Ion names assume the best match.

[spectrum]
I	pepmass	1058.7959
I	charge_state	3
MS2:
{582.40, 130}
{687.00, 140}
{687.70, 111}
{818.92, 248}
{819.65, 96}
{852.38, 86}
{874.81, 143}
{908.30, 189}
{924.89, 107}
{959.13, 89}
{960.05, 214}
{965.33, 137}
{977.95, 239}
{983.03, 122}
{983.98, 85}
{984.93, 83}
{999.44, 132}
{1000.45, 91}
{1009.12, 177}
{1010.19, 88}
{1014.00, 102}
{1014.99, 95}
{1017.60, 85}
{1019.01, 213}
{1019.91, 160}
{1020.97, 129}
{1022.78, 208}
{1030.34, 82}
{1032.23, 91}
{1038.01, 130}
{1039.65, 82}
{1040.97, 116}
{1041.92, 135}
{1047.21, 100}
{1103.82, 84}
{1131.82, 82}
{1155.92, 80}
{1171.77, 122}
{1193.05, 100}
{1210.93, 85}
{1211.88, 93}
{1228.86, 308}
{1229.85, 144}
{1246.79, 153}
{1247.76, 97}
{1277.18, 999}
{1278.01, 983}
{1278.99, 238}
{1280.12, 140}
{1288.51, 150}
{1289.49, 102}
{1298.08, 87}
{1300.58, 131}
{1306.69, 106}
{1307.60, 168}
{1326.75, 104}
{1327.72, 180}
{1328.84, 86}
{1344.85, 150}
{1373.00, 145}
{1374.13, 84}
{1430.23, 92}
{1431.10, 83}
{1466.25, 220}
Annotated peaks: {"y4": 582.40, "b17++": 924.89, "y17++ or b18-H2O++": 965.33, "b10": 1017.60, "y18++": 1022.78, "y9-H2O": 1039.65, "b11": 1131.82, "y10": 1171.77, "y11": 1228.86, "b12": 1246.79, "b12 13C": 1247.76, "y24++": 1306.69, "b13-NH3": 1326.75, "y12": 1327.72, "y12 13C": 1328.84}
Best candidate: WASFAGPGGWNDPDM[Oxidation]LEVGNGGM[Oxidation]TIDEYR (probable)
Chemical formula: C138H196N36O47S2
Cleavages seen: 8 of 28
Observed mass: 3173.366 Da
Order taken from the database: W1-A5, G6-W10, P13-E17, N20-I25, D26-R29

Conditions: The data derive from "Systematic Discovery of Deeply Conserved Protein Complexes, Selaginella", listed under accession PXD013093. Species: Selaginella moellendorffii. Sample conditions: run type: fraction series; material: green tissue; extract: native protein extract, size exclusion chromatography; fraction: SEC fraction 26. The digesting enzyme was trypsin. Run on Orbitrap Fusion Lumos. Fragments were measured at unit resolution, so match them within 0.5 m/z.